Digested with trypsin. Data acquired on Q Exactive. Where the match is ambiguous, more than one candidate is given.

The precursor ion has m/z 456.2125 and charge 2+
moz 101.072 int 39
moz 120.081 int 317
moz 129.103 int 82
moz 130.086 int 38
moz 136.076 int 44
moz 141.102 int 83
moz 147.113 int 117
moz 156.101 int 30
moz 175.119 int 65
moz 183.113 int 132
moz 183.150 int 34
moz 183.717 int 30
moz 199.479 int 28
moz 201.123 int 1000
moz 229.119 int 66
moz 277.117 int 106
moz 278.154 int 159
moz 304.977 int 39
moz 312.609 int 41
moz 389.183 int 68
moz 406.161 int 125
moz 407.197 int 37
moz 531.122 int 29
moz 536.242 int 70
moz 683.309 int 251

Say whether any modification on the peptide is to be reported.
No.

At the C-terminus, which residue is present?
That is lysine (K).

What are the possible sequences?
DLFEEMK
Est. probability: 0.99

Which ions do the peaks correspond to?
a2 (201.123), imm F (120.081), y5 (683.309), y2 (278.154), FEE internal (406.161), y1 (147.113), FE internal (277.117), y1-H2O (129.103), y4 (536.242), y3-H2O (389.183), b2 (229.119), y1-NH3 (130.086), y3 (407.197)

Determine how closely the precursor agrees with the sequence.
Calc. m/z 456.2126, error -0.2 ppm.

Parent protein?
Chaperone protein HtpG (htpG, P46208), residues 511 to 517.

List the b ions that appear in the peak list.
b2.

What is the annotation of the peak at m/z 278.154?
At m/z 278.154 the ion is y2, which denotes the last 2 residues (MK), charge 1+.